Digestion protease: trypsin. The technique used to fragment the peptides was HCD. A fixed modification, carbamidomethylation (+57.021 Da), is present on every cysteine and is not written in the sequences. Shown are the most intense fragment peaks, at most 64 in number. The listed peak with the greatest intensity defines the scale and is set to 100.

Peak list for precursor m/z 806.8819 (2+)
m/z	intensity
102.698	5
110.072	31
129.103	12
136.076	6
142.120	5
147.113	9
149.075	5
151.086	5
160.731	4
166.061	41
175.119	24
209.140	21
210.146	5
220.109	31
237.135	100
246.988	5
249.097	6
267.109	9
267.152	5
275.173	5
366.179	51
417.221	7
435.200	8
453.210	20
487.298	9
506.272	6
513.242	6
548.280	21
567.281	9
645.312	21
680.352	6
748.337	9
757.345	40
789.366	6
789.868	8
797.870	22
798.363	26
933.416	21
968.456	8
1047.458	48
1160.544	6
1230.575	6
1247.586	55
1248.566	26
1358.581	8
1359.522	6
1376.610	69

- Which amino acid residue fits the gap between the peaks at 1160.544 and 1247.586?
  The observed gap, 87.042, agrees with the residue mass of serine (S), 87.032.

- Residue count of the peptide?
  The peptide is 14 residues long.

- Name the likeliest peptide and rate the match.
  VHESINSSNPMNQR
Match confidence: very strong

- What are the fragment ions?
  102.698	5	unknown
110.072	31	imm. H
129.103	12	unknown
136.076	6	unknown
142.120	5	unknown
147.113	9	unknown
149.075	5	unknown
151.086	5	unknown
160.731	4	unknown
166.061	41	unknown
175.119	24	y1
209.140	21	a2
210.146	5	unknown
220.109	31	unknown
237.135	100	b2
246.988	5	unknown
249.097	6	internal HE-H2O
267.109	9	internal HE
267.152	5	unknown
275.173	5	unknown
366.179	51	b3
417.221	7	y3
435.200	8	b4-H2O
453.210	20	b4
487.298	9	unknown
506.272	6	unknown
513.242	6	unknown
548.280	21	b5-H2O
567.281	9	unknown
645.312	21	y5
680.352	6	unknown
748.337	9	y13-H2O++
757.345	40	y13++
789.366	6	unknown
789.868	8	unknown
797.870	22	precursor-H2O++
798.363	26	precursor-NH3++
933.416	21	y8
968.456	8	b9
1047.458	48	y9
1160.544	6	y10
1230.575	6	y11-NH3
1247.586	55	y11
1248.566	26	unknown
1358.581	8	unknown
1359.522	6	unknown
1376.610	69	y12

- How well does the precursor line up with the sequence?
  The error is +4.3 ppm, given a calculated m/z of 806.8785.